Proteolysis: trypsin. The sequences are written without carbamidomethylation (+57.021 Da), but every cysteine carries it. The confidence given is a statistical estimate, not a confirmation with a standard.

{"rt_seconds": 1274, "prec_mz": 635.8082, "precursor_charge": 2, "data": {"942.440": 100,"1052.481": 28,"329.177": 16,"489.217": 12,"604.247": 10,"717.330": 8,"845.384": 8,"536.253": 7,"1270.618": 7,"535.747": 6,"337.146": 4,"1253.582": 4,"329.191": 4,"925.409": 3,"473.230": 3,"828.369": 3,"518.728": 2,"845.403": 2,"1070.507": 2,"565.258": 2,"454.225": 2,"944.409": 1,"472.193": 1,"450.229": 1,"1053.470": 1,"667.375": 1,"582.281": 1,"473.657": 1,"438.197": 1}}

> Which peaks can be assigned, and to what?
329.191: y3 +GPR | 489.217: y4 +C | 604.247: y5 +D | 717.330: y6 +L | 845.384: y7 +Q | 1070.507: y9 +QP | 535.747: y9(2+) | 329.177: b3 +SLQ | 667.375: b6 +PQL | 942.440: b8 +DC | 472.193: y4-NH3 | 828.369: y7-NH3 | 1052.481: y9-H2O | 1053.470: y9-NH3 | 925.409: b8-NH3 | 1270.618: p | 454.225: PQLD internal | 536.253: y9(2+) 13C

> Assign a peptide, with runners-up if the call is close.
SLQPQLDCGPR
How sure: firm, 99%
Competing matches: nothing close

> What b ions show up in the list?
b3, b6 and b8.

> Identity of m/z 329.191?
The peak at m/z 329.191 is the ion y3, which here means the last 3 residues (GPR), charge 1+.